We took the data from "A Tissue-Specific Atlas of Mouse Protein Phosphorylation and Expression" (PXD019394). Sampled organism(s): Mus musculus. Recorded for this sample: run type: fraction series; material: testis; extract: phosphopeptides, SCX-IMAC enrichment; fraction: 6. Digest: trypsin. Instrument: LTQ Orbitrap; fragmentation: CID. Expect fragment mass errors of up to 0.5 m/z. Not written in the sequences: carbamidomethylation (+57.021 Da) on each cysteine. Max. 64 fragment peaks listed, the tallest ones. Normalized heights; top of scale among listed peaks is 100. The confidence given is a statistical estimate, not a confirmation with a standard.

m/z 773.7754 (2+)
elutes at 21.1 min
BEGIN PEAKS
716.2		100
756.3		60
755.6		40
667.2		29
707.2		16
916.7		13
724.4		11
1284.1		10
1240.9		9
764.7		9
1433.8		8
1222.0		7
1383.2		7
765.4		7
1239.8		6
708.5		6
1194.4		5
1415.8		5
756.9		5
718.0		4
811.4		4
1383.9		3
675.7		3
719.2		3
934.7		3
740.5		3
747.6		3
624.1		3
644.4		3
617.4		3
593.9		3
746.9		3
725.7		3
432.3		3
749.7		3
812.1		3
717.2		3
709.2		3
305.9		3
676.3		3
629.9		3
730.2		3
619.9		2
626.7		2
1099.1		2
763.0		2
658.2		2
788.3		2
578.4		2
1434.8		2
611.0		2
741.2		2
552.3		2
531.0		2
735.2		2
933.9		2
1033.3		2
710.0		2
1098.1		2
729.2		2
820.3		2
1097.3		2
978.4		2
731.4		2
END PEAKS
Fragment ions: 1284.1 -> b11-NH3, 764.7 -> precursor-H2O²⁺, 1194.4 -> y10, 811.4 -> y7, 644.4 -> y6, 617.4 -> y11-H3PO4²⁺, 432.3 -> y4, 552.3 -> b5-NH3, 1097.3 -> b9-H2O
Top hit: QSHSES[Phospho]S[Phospho]PDGEVK (confidence 75%); alternatively QSHS[Phospho]ESS[Phospho]PDGEVK (confidence 10%)
Same sequence; the site is what is uncertain.
Protein's organism: Mus musculus | Observed mass: 1545.536 Da